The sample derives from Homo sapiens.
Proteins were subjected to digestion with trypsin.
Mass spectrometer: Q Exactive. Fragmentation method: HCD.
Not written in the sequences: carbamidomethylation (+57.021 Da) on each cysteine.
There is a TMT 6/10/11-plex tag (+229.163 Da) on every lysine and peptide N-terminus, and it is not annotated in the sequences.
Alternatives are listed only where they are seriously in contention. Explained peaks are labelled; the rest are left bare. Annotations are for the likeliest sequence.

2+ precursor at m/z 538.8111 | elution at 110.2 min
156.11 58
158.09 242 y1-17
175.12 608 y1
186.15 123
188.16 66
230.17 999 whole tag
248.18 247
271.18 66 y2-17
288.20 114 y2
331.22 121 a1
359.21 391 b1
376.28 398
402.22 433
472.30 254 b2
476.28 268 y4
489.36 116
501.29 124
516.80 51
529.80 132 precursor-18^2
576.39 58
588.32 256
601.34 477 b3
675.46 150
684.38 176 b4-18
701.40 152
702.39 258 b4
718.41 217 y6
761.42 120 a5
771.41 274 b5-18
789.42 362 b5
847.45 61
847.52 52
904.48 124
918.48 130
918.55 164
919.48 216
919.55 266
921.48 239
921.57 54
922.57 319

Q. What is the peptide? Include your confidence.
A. ELETSLR
Confidence in the match: confident

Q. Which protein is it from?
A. Formin-like protein 1 (FMNL1, O95466), residues 123 to 129.

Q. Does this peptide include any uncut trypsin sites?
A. No site was missed.